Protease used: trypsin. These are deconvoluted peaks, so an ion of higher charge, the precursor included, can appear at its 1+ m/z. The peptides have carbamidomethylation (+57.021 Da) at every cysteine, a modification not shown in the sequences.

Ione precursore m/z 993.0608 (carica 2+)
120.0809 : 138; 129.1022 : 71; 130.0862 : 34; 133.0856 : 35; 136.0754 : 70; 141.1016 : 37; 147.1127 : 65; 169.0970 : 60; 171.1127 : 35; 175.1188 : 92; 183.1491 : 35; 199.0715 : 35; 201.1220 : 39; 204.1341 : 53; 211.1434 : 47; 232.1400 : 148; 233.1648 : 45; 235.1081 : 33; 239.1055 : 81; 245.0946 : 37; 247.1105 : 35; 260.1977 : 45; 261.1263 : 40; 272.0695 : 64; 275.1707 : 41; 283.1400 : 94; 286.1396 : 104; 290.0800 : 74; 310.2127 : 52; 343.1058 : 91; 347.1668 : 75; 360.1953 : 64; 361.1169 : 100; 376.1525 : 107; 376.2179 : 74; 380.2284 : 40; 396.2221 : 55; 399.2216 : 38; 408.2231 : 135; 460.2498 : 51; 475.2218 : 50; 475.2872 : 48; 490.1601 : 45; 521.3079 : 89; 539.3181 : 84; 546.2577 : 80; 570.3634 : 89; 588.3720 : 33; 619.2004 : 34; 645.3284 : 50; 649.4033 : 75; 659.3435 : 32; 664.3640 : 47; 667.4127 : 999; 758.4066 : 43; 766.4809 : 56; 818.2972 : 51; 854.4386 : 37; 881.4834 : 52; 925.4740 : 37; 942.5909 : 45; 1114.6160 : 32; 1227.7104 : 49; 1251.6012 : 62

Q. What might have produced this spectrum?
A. AVDLM[Oxidation]VLLNSFVPPGGVIK (confidence 99%)

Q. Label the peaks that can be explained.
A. 120.0809 -> immonium F | 129.1022 -> y1-H2O | 130.0862 -> y1-NH3 | 147.1127 -> y1 | 171.1127 -> b2 | 260.1977 -> y2 | 286.1396 -> b3 | 360.1953 -> int. LM[Oxidation]V | 376.1525 -> int. DLM[Oxidation] | 399.2216 -> b4 | 408.2231 -> int. PPGGV | 475.2218 -> int. VDLM[Oxidation] | 521.3079 -> int. PPGGVI | 546.2577 -> b5 | 570.3634 -> y6 | 645.3284 -> b6 | 667.4127 -> y7 | 758.4066 -> b7 | 766.4809 -> y8 | 1114.6160 -> y11 | 1227.7104 -> y12

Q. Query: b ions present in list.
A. b2, b3, b4, b5, b6 and b7.